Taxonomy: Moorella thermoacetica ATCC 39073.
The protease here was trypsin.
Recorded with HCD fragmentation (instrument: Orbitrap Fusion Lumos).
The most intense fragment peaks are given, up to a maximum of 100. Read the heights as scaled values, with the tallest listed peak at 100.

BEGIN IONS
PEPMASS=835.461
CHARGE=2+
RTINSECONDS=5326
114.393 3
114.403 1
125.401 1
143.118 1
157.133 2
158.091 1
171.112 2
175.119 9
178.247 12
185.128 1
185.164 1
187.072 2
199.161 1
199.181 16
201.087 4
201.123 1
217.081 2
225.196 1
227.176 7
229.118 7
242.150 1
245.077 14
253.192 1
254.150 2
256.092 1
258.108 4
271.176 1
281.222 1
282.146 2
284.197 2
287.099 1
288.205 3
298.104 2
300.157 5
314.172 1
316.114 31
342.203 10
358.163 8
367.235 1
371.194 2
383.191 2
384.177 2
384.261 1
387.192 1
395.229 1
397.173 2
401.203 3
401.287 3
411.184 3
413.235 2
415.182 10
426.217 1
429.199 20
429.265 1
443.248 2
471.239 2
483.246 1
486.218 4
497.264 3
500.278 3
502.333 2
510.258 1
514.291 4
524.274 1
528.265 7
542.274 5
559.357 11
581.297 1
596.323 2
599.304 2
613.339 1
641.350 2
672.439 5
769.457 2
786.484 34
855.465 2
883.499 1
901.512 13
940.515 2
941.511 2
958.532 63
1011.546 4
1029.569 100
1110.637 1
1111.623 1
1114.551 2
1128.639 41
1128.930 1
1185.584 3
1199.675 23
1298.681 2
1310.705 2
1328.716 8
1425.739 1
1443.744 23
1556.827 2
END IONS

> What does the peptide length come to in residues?
It has 16 residues.

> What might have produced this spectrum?
ILDEAVAGDNIGTLLR
Posterior probability: 99%

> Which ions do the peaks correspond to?
* 143.12 = internal AV-CO
* 158.09 = y1-NH3
* 171.11 = internal AV
* 175.12 = y1
* 199.18 = a2
* 201.09 = internal EA
* 201.12 = internal LD-CO
* 217.08 = internal DE-CO
* 227.18 = b2
* 229.12 = internal LD
* 242.15 = internal AVA
* 245.08 = internal DE
* 271.18 = y2-NH3
* 282.15 = internal EAV-H2O
* 287.10 = internal GDN
* 288.21 = y2
* 298.10 = internal DEA-H2O
* 300.16 = internal EAV
* 316.11 = internal DEA
* 342.20 = b3
* 358.16 = internal LDE
* 371.19 = internal EAVA
* 384.26 = y3-NH3
* 401.29 = y3
* 415.18 = internal DEAV
* 429.20 = internal LDEA
* 502.33 = y4
* 524.27 = b5-H2O
* 559.36 = y5
* 641.35 = b6
* 672.44 = y6
* 769.46 = y7-NH3
* 786.48 = y7
* 883.50 = y8-H2O
* 901.51 = y8
* 940.52 = y9-H2O
* 941.51 = y9-NH3
* 958.53 = y9
* 1029.57 = y10
* 1110.64 = y11-H2O
* 1128.64 = y11
* 1199.68 = y12
* 1310.71 = y13-H2O
* 1328.72 = y13
* 1425.74 = y14-H2O
* 1443.74 = y14
* 1556.83 = y15

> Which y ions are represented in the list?
y1, y2, y3, y4, y5, y6, y7, y8, y9, y10, y11, y12, y13, y14 and y15.

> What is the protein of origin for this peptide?
Elongation factor Tu (tuf, Q2RFP5), residues 271 to 286; the same sequence is also encoded elsewhere (other genes: 1).

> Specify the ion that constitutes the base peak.
m/z 1029.569 is identified as y10, representing the last 10 residues (AGDNIGTLLR), charge 1+.